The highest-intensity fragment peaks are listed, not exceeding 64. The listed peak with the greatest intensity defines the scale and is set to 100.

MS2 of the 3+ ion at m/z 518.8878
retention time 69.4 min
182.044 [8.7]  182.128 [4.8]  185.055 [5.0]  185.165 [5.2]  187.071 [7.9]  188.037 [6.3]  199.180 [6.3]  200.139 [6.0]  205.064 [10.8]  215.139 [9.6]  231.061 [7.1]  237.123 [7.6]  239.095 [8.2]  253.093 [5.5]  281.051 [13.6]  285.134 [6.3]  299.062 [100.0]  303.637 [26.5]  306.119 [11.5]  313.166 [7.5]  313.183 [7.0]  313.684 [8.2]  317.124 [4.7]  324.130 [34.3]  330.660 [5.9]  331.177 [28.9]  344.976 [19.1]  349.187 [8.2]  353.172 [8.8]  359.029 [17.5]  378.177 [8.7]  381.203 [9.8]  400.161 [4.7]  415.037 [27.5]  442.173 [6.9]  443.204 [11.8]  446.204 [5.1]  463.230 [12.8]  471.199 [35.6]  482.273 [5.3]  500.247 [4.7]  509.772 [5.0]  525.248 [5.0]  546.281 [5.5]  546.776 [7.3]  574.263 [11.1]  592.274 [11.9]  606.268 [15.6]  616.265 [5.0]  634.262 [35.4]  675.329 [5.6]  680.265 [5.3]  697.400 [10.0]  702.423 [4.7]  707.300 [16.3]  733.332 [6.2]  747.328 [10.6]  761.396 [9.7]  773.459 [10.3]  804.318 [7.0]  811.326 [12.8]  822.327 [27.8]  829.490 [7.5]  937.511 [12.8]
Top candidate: ADHFYVDDENW[Oxidation]K
Chance of being right: 75%
Neutral mass: 1553.642 Da
Identified fragments: [(349.19, "y_2"), (463.23, "y_3"), (592.27, "y_4"), (707.30, "y_5"), (822.33, "y_6"), (616.27, "y_9++"), (187.07, "b_2"), (324.13, "b_3"), (471.20, "b_4"), (634.26, "b_5"), (733.33, "b_6"), (331.18, "y_2-H2O"), (446.20, "y_3-NH3"), (574.26, "y_4-H2O"), (804.32, "y_6-H2O"), (306.12, "b_3-H2O"), (443.20, "a_4"), (606.27, "a_5"), (400.16, "DHF internal")]

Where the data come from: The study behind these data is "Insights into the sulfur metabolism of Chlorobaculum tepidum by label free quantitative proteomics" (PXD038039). Species of origin: Chlorobaculum tepidum TLS. Conditions of this sample: material: whole cell lysate; time: 20 hours post incubation. The digest was prepared with trypsin. Note that fragmentation was by HCD.